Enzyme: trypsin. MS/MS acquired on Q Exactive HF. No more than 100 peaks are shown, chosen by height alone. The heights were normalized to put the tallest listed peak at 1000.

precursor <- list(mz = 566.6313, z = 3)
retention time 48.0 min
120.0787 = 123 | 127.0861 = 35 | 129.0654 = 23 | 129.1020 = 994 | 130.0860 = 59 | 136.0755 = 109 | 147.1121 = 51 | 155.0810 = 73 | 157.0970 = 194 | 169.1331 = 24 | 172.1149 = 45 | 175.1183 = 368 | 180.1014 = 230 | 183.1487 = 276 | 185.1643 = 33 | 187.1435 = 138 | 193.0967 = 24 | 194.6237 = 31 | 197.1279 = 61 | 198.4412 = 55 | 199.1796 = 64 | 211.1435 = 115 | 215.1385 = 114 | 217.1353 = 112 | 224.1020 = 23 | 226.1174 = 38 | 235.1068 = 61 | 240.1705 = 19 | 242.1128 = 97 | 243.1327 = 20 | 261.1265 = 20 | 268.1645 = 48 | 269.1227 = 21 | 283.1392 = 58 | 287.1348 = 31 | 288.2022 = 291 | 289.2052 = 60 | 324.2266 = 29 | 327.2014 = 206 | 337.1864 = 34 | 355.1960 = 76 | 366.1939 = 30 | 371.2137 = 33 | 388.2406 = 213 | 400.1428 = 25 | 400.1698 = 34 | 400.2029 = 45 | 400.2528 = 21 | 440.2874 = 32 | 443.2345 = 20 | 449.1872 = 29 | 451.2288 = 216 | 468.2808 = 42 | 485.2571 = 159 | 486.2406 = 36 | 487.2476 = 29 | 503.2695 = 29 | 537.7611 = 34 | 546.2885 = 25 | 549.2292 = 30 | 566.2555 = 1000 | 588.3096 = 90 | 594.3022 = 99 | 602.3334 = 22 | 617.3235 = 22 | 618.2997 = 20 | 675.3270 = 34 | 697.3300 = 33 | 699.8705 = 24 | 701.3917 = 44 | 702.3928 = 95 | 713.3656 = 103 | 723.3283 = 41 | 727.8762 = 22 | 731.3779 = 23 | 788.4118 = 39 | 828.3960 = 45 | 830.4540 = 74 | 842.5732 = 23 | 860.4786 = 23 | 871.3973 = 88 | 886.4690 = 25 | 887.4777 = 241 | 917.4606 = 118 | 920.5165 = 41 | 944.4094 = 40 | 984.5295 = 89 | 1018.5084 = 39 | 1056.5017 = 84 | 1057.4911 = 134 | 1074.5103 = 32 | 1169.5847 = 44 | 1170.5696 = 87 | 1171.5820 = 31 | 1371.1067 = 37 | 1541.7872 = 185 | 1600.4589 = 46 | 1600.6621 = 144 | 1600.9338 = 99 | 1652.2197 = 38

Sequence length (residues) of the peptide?
The peptide is 16 residues long.

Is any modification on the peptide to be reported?
Yes (deamidation on N13).

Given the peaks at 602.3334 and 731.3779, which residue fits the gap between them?
The spacing comes out at 129.0445. That corresponds to glutamate (E), residue mass 129.0426.

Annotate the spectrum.
y(1) at 175.1183, y(3) at 388.2406, y(3)++ at 194.6237, y(4) at 503.2695, y(5) at 602.3334, y(6) at 731.3779, y(6)++ at 366.1939, y(9) at 1074.5103, y(9)++ at 537.7611, y(10)++ at 594.3022, y(13)++ at 727.8762, y(14) at 1541.7872, b(2) at 157.0970, y(3)-NH3 at 371.2137, y(4)-H2O at 485.2571, y(4)-NH3 at 486.2406, y(6)-H2O at 713.3656, y(7)-H2O at 828.3960, y(8)-NH3 at 944.4094, y(9)-H2O at 1056.5017, y(9)-NH3 at 1057.4911, y(10)-H2O at 1169.5847, y(10)-NH3 at 1170.5696, b(3)-H2O at 226.1174, b(4)-H2O at 283.1392, a(2) at 129.1020, int SGP-H2O at 224.1020, int SGP at 242.1128, int GPI at 268.1645, int PII at 324.2266, int SGPI at 355.1960, y(10)-NH3 isotope at 1171.5820

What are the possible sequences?
GVSGPIILDDEVN[Deamidated]GRR
Probability: 0.99
Not ruled out: none

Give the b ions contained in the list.
b2.

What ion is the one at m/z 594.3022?
mz=594.3022; ion=y(10)++; description=the last 10 residues (ILDDEVNGRR), charge 2+

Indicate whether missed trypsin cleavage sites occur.
1 altogether: after R15.

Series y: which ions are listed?
y1, y3, y4, y5, y6, y9, y10, y13 and y14.